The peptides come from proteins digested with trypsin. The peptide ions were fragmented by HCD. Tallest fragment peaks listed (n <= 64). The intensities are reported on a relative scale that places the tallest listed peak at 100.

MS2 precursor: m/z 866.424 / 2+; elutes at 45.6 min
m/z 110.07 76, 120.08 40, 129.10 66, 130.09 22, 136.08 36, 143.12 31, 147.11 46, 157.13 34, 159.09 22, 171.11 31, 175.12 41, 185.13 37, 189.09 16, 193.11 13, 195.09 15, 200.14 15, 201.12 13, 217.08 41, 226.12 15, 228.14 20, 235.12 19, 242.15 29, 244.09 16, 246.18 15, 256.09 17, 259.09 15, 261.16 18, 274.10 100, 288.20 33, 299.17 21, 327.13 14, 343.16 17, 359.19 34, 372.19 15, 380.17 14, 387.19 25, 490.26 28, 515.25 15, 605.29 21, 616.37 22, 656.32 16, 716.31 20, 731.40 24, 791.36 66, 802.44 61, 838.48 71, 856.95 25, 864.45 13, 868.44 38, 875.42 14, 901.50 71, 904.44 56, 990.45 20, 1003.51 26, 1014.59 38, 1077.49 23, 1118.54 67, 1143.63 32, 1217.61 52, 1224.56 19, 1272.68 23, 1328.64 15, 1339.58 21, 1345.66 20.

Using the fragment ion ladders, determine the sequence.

The neutral mass of the precursor (m/z 866.424, 2+) is 1730.833 Da.

From the C-terminus, the y series, with water plus one proton (19.018) as its origin:
y1 147.11: +128.09 = K
y2 261.16: +114.05 = N
y4 490.26: +229.10 = tentatively Q + T, order unknown
y5 605.29: +115.03 = D
y? 791.36: +186.07 = tentatively W, or A + D, or E + G, order unknown
y? 904.44: +113.08 = L/I
y? 1003.51: +99.07 = V
y? 1118.54: +115.03 = D
y? 1217.61: +99.07 = V
y? 1345.66: +128.05 = Q
Step from the last y ion to MH+: 386.18 = an unassigned stretch

b-ion series, N-terminus onward, starting at 1.007 (a proton):
b2 217.08: +216.07 = tentatively D + T, or E + S, order unknown
b3 274.10: +57.02 = G
b4 387.19: +113.09 = L/I
b5 515.25: +128.06 = Q

Sequence with mass gaps: <216.07>GLQVDVL<186.07>D<229.10>NK. Leu and Ile weigh the same, so both are written L.

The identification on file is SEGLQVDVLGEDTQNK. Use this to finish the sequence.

216.07 Da is SE, whose residues add up to 216.075.
186.07 Da is GE, whose residues add up to 186.064.
229.10 Da is TQ, whose residues add up to 229.106.
Calculated mass 1730.832 Da; observed 1730.833 Da.

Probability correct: 0.99
Assigned peaks: y1 (147.11) | y2 (261.16) | y4 (490.26) | y5 (605.29) | y7 (791.36) | y8 (904.44) | y9 (1003.51) | y10 (1118.54) | y11 (1217.61) | y12 (1345.66) | b2 (217.08) | b3 (274.10) | b4 (387.19) | b5 (515.25) | y1-H2O (129.10) | y1-NH3 (130.09) | y3-NH3 (372.19) | y12-NH3 (1328.64) | b3-H2O (256.09) | a2 (189.09) | a4 (359.19) | internal GLQ (299.17) | internal QVD (343.16)